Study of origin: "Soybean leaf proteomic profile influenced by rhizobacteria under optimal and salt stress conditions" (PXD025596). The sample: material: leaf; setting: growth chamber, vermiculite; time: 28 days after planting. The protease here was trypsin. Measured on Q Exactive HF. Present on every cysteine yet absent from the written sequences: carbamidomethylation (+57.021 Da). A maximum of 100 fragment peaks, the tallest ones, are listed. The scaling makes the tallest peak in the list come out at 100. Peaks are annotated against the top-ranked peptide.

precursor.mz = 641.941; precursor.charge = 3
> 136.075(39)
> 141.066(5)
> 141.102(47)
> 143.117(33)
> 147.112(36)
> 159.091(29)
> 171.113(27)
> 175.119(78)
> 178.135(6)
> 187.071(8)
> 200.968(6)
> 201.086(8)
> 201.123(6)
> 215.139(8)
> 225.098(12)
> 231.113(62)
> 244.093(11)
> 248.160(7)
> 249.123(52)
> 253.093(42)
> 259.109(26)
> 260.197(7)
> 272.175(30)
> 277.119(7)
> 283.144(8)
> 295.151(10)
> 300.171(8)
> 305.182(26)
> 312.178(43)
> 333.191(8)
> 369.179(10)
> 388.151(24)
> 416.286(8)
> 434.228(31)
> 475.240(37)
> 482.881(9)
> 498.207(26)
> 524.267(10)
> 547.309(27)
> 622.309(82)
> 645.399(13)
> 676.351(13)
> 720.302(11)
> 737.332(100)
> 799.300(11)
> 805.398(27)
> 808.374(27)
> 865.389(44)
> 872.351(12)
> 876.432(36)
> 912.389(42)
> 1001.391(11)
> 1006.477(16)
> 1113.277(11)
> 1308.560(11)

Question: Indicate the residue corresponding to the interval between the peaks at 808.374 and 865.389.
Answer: A residue mass of 57.021, that of glycine (G), matches the observed gap of 57.015.

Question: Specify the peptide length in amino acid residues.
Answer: Peptide length = 16 residues.

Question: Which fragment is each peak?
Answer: 136.075 = immonium Y, 159.091 = immonium W, 175.119 = y1, 187.071 = int(AD), 225.098 = int(HS), 244.093 = int(GAD), 253.093 = int(DH), 272.175 = a2, 295.151 = y2-NH3, 300.171 = b2, 312.178 = y2, 369.179 = y5++, 475.240 = y3, 498.207 = y8-NH3++, 622.309 = y4, 720.302 = y5-NH3, 737.332 = y5, 808.374 = y6, 865.389 = y7, 912.389 = b8, 1308.560 = y12-CH4SO

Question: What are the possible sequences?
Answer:
1. IWDHSTGDM[Oxidation]GADFYHR (prob. 99%)
Probable second peptide in the scan: EFEAEEIEGTK, 2+, precursor 641.29. Ions: 147.112 = y1, 248.160 = y2, 277.119 = b2, 305.182 = y3, 547.309 = y5, 676.351 = y6, 805.398 = y7, 876.432 = y8